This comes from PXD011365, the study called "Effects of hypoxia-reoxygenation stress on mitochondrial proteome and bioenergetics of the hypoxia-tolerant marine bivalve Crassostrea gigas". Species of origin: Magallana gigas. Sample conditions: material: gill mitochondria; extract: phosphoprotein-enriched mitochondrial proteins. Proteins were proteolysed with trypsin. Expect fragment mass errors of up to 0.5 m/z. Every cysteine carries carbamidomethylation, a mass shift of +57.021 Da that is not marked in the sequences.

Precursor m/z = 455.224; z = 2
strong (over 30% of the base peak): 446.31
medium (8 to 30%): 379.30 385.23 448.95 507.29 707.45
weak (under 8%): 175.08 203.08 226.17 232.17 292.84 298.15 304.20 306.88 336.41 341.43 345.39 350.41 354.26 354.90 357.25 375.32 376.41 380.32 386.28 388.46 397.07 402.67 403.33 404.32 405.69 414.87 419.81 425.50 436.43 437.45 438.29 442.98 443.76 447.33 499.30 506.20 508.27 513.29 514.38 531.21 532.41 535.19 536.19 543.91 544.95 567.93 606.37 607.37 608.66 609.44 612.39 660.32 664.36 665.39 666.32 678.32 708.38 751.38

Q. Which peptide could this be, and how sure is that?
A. SDTVQFGR
ID confidence: confident, 99%

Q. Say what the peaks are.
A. 203.08 [b(2)] | 232.17 [y(2)] | 304.20 [b(3)] | 354.26 [y(6)++] | 379.30 [y(3)] | 380.32 [y(3) 13C] | 385.23 [b(4)-H2O] | 386.28 [b(4)-H2O 13C] | 446.31 [precursor-H2O++] | 507.29 [y(4)] | 508.27 [y(4) 13C] | 513.29 [b(5)-H2O] | 531.21 [b(5)] | 532.41 [b(5) 13C] | 606.37 [y(5)] | 607.37 [y(5) 13C] | 707.45 [y(6)] | 708.38 [y(6) 13C]

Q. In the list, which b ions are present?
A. b2, b3 and b5.

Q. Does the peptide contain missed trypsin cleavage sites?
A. There are none.

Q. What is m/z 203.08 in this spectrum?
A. m/z 203.08 is labelled b(2), which refers to the first 2 residues (SD), charge 1+.